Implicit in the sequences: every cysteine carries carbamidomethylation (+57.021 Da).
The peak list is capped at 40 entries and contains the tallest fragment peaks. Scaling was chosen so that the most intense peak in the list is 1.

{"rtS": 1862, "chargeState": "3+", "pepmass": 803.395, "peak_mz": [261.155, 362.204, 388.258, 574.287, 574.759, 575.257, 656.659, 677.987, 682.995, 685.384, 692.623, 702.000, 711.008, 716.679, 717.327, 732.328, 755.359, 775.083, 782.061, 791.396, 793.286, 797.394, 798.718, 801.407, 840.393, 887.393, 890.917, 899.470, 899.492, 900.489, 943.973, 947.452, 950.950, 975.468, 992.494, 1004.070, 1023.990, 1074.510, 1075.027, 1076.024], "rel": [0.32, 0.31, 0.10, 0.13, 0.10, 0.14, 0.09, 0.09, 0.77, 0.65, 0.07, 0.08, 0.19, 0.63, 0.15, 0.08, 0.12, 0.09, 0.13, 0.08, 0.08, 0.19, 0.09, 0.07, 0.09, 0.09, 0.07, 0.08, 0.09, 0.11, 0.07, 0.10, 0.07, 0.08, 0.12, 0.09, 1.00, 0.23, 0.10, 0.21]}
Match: FLTPGLTHTM[+15.9949]EQHVDPEALQK
Certainty: 90%
Other candidates: none close
Chemical formula: C106H166N28O34S
Monoisotopic mass: 2407.1842 Da
Explained intensity: 65%
Bonds covered: 6 of 20
Annotated peaks:
b2: 261.16
b3: 362.20
y3: 388.26
y10-NH3²⁺: 574.29
y18³⁺: 683.00
y6: 685.38
y19³⁺: 716.68
b13²⁺: 755.36
precursor-CH4SO³⁺: 782.06
precursor-H2O³⁺: 797.39
y8: 899.49
b17²⁺: 975.47
y18²⁺: 1023.99
y19²⁺: 1074.51

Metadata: Sample details: organism: Macaca fascicularis; material: sperm. Digestion was done with trypsin. The instrument in this experiment was timsTOF Pro.